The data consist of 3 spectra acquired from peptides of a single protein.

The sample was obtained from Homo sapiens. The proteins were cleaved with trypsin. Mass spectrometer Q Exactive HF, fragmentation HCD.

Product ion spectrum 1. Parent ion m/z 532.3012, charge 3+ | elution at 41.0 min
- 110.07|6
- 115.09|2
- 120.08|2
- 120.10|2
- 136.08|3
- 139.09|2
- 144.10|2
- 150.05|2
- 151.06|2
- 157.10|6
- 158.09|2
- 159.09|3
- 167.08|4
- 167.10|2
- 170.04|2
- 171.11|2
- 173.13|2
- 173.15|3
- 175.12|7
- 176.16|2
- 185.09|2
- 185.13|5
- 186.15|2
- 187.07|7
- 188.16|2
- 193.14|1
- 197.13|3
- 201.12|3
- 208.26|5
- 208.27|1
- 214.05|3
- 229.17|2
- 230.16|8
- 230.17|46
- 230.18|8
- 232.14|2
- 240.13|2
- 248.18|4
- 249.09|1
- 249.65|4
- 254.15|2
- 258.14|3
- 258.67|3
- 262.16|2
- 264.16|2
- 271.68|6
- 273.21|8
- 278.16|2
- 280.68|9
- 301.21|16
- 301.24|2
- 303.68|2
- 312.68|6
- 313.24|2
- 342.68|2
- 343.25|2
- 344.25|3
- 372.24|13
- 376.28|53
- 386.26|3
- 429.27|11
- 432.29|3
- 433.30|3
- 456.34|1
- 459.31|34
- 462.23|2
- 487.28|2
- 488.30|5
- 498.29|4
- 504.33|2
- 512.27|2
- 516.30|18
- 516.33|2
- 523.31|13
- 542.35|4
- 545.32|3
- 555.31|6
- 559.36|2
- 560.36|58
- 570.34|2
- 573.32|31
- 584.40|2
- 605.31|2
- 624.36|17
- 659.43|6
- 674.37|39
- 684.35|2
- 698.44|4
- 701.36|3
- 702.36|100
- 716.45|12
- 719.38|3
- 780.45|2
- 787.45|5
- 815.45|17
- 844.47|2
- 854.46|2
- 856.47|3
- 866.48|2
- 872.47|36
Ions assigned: y1 = 376.28, y2 = 523.31, y2++ = 262.16, y3 = 624.36, y3++ = 312.68, y5 = 780.45, b1 = 301.21, b2 = 372.24, b3 = 429.27, b4 = 516.30, b5 = 573.32, b6 = 702.36, b7 = 815.45, b8 = 872.47, y2-CH4SO = 459.31, y2-CH4SO++ = 230.16, y3-CH4SO = 560.36, y3-CH4SO++ = 280.68, y3-H2O++ = 303.68, y4-CH4SO = 659.43, y5-CH4SO = 716.45, b4-H2O = 498.29, b5-H2O = 555.31, b6-H2O = 684.35, b8-H2O = 854.46, a1 = 273.21, a2 = 344.25, a4 = 488.30, a5 = 545.32, a6 = 674.37, a7 = 787.45, a8 = 844.47, internal GV = 157.10, internal LG = 171.11, internal VT-CO = 173.13, internal GE = 187.07, internal VT = 201.12, internal GVT-H2O = 240.13, internal TM(ox) = 249.09, internal GVT = 258.14, whole tag = 230.17
Candidate: (tmt)-AAGSGELGVTM(ox)K(tmt)
Posterior probability: 99%

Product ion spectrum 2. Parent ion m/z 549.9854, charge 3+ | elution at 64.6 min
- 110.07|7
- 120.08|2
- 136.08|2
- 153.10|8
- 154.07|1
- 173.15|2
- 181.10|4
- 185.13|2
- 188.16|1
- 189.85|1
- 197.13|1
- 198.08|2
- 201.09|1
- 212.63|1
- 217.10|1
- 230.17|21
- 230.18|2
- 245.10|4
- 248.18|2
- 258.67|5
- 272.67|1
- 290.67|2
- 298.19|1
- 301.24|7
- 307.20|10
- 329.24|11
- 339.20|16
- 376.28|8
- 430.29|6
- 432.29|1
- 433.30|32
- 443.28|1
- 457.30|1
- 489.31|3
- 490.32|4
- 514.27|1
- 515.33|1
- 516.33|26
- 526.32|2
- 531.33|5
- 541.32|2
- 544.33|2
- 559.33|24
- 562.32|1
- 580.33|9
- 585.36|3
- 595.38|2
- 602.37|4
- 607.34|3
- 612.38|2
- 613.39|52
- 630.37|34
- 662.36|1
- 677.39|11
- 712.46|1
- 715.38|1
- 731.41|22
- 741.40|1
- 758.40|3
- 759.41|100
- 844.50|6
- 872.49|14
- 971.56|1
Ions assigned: y1 = 376.28, y2 = 433.30, y3 = 580.33, y3++ = 290.67, y4 = 677.39, y4++ = 339.20, b1 = 329.24, b2 = 430.29, b3 = 559.33, b4 = 630.37, b5 = 759.41, b6 = 872.49, b7 = 971.56, y3-CH4SO = 516.33, y3-H2O = 562.32, y3-CH4SO++ = 258.67, y4-CH4SO = 613.39, y4-CH4SO++ = 307.20, y5-CH4SO = 712.46, b3-H2O = 541.32, b5-H2O = 741.40, a1 = 301.24, a3 = 531.33, a4 = 602.37, a5 = 731.41, a6 = 844.50, internal VP = 197.13, internal EA = 201.09, internal PM(ox)-CO = 217.10, internal PM(ox) = 245.10, whole tag = 230.17
Candidate: (tmt)-VTEAEIVPM(ox)GK(tmt)
Posterior probability: 99%

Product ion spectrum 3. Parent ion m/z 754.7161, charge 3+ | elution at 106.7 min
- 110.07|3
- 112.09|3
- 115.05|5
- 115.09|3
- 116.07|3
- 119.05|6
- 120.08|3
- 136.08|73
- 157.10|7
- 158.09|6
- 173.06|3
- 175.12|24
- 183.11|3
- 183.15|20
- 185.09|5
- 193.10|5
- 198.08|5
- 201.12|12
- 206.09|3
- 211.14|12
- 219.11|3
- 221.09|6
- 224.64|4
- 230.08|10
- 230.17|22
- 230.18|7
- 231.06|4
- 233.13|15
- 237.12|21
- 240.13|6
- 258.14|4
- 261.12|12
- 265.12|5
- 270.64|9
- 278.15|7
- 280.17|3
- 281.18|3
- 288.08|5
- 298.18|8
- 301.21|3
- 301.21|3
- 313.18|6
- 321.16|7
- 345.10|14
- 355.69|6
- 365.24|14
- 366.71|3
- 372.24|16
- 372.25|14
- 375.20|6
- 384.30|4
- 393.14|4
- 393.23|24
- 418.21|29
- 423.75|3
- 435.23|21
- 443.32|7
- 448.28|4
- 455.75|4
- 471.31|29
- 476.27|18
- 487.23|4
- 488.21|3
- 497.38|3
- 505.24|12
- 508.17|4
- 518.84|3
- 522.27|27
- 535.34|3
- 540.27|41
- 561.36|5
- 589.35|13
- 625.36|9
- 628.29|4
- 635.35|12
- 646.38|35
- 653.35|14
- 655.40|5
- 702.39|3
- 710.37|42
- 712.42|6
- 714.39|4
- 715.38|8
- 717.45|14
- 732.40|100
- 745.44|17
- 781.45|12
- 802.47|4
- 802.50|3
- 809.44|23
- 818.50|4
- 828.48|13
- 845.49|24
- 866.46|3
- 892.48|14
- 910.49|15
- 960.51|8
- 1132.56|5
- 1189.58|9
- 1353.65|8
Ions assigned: y1 = 175.12, y3 = 435.23, y4 = 522.27, y5 = 635.35, y6 = 732.40, y6++ = 366.71, y7 = 845.49, y8 = 960.51, y10 = 1132.56, y11 = 1189.58, b1 = 393.23, b2 = 540.27, b3 = 653.35, b4 = 710.37, b5 = 809.44, b6 = 910.49, y1-NH3 = 158.09, y2-NH3 = 321.16, y3-NH3 = 418.21, y4-NH3 = 505.24, y6-H2O = 714.39, y6-NH3 = 715.38, b2-CH4SO = 476.27, b3-CH4SO = 589.35, b4-CH4SO = 646.38, b5-CH4SO = 745.44, b6-H2O = 892.48, b11-CH4SO = 1353.65, a1 = 365.24, a3 = 625.36, a5 = 781.45, internal GG = 115.05, internal GV = 157.10, internal GD = 173.06, internal VT-H2O = 183.11, internal IP-CO = 183.15, internal SP = 185.09, internal YG-CO = 193.10, internal VT = 201.12, internal IP = 211.14, internal YG = 221.09, internal GGD = 230.08, internal DD = 231.06, internal PY-CO = 233.13, internal TY-CO = 237.12, internal GVT-H2O = 240.13, internal GVT = 258.14, internal PY = 261.12, internal TY = 265.12, internal PLS-H2O = 280.17, internal GDD = 288.08, internal PLS = 298.18, internal GGDD = 345.10, internal YGGD = 393.14, immonium R-NH3 = 112.09, immonium Y = 136.08, whole tag = 230.17
Candidate: (tmt)-YM(ox)IGVTYGGDDIPLSPYR
Posterior probability: 99%

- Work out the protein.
  Filamin-B (FLNB, O75369).